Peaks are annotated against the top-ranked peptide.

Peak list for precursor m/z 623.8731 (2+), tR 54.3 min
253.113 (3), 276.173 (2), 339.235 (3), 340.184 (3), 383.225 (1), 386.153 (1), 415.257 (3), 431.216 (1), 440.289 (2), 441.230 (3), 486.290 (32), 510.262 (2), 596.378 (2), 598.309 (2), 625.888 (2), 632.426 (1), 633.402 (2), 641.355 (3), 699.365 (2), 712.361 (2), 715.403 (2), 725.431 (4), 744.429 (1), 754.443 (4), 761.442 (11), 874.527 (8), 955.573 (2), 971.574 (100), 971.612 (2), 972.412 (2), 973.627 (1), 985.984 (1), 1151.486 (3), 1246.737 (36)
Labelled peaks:
340.184: int(LPE)
486.290: y4
744.429: b6-NH3
761.442: b6
874.527: b7
971.574: b8
1246.737: parent
Peptide candidates:
1. EVLKKYLPEK, probability 0.25
2. FKPLETSLLAK, probability 0.20
More than one peptide fits the precursor and some of the fragments.
Measured neutral mass: 1245.732 Da

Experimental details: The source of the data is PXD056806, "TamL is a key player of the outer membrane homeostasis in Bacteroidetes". The sample analysed here came from Flavobacterium johnsoniae. Recorded for this sample: medium: CYE medium. Proteolysis: trypsin. Data acquired on timsTOF Pro.